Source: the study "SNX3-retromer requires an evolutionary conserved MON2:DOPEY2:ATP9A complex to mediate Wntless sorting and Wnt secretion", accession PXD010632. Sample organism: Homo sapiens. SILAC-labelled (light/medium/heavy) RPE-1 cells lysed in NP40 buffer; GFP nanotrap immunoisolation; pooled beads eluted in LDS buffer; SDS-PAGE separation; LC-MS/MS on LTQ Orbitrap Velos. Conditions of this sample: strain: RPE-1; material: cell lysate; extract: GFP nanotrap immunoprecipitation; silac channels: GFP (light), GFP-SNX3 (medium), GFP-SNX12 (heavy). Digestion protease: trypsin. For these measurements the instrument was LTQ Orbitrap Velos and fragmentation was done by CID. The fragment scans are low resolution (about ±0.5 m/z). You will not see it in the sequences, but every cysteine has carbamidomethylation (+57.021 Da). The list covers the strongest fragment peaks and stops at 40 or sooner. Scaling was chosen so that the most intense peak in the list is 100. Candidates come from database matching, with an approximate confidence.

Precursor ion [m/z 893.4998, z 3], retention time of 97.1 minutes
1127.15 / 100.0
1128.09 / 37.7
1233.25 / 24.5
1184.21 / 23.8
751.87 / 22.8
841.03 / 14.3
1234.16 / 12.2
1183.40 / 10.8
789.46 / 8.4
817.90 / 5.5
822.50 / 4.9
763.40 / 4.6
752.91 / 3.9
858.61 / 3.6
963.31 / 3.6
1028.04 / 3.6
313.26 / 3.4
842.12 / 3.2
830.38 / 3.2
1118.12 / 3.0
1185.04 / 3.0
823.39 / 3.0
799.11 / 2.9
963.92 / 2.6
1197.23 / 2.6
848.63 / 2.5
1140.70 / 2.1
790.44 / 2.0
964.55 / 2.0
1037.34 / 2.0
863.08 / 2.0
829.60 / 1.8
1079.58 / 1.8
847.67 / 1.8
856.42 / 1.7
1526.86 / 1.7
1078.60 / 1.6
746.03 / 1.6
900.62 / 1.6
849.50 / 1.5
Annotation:
1127.15  y20^2
1233.25  y22^2
751.87  y20^3
1183.40  b22^2
789.46  b22^3 or y21^3
822.50  y22^3
763.40  y13^2
1028.04  y18^2
313.26  b3
1118.12  y20-H2O^2
799.11  y14^2
963.92  y17^2
848.63  y15^2
Rank 1: NVVLPTETEVAPAK(+8.01)DVTLLK(+8.01)ETER(+10.01)
Estimated confidence: good
PTMs: a heavy SILAC label on K14, a heavy SILAC label on K20 and a heavy SILAC label on R24
Formula: C98[13C]18H198N22[15N]8O40
Calculated mass: 2677.4748 Da
Matched intensity: 57%
Bond coverage: 9 of 23
Protein's organism: Homo sapiens
Observed mass: 2677.478 Da
Order not shown by the fragments: N1-V2, P5-T6, T8-E9, P12-T22, E23-R24